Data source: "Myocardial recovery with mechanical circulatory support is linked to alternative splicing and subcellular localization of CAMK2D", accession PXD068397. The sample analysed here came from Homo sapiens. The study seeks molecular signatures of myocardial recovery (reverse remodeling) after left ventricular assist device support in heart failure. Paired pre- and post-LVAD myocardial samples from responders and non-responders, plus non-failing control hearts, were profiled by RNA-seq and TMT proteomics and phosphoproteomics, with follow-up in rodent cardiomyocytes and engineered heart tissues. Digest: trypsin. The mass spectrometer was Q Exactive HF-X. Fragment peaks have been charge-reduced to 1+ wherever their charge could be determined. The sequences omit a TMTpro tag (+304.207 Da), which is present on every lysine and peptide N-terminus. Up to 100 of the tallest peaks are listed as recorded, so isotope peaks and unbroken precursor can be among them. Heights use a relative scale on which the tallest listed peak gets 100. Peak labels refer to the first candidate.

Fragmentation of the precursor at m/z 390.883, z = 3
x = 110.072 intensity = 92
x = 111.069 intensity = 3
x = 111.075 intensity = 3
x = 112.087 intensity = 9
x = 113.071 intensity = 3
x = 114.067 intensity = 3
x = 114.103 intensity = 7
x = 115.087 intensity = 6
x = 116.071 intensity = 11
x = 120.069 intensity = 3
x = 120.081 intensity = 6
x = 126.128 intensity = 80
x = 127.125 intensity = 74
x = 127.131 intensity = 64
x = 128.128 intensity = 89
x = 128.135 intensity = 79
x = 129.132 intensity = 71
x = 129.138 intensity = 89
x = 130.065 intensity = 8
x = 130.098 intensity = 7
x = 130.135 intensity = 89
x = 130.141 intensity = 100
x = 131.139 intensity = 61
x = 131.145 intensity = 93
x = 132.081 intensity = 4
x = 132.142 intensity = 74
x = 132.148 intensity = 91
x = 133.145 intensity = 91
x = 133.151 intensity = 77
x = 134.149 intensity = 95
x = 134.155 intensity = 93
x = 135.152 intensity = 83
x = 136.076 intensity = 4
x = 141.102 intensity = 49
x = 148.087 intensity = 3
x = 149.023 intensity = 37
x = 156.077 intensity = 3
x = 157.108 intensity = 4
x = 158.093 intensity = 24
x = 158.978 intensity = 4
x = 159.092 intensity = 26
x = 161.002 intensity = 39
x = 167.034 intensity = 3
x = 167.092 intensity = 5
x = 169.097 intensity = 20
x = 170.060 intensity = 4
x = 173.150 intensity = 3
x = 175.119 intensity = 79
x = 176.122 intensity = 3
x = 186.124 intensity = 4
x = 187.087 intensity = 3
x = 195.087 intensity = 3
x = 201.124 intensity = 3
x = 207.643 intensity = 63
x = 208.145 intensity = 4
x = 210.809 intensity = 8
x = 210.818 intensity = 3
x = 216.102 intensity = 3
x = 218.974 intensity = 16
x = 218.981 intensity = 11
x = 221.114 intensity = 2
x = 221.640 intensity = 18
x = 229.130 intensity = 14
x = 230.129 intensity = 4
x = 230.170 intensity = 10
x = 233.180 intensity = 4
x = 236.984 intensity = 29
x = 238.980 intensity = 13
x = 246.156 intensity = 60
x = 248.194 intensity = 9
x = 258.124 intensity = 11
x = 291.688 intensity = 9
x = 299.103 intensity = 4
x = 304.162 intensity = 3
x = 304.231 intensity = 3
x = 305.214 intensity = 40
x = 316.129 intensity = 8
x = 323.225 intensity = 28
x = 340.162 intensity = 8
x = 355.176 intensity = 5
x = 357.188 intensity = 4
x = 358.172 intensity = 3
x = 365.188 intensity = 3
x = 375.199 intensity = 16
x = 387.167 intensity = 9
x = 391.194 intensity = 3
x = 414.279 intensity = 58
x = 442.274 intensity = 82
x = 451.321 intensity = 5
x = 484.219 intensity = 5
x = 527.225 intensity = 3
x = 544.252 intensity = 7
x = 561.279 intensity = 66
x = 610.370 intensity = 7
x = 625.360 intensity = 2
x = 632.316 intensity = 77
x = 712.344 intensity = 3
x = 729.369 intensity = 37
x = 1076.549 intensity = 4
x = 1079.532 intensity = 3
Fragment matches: 175.12 (y1 +R), 246.16 (y2 +A), 375.20 (y3 +E), 561.28 (y4 +W), 632.32 (y5 +A), 729.37 (y6 +P), 365.19 (y6++), 442.27 (b1 +H), 221.64 (b1++), 610.37 (b3 +PA), 157.11 (y1-H2O), 158.09 (y1-NH3), 229.13 (y2-NH3), 357.19 (y3-H2O), 358.17 (y3-NH3), 544.25 (y4-NH3), 712.34 (y6-NH3), 414.28 (a1), 141.10 (internal PA-CO), 169.10 (internal PA), 230.13 (internal AW-CO), 258.12 (internal AW), 316.13 (internal WE), 355.18 (internal PAW), 387.17 (internal AWE), 484.22 (internal PAWE), 110.07 (immonium H), 112.09 (immonium R-NH3), 159.09 (immonium W), 305.21 (intact tag), 126.13 (reporter), 127.13 (reporter), 127.13 (reporter), 128.13 (reporter), 128.14 (reporter), 129.13 (reporter), 129.14 (reporter), 130.14 (reporter), 130.14 (reporter), 131.14 (reporter), 131.15 (reporter), 132.14 (reporter), 132.15 (reporter), 133.15 (reporter), 133.15 (reporter), 134.15 (reporter), 134.16 (reporter), 135.15 (reporter), 111.08 (immonium H isotope), 176.12 (y1 isotope)
Interpretation: HPAWEAR
Estimated confidence: 0.99
Modified residues: only the fixed ones | Monoisotopic mass: 1169.6266 Da | Share of listed intensity explained: 84% | Residues the ladder does not order: none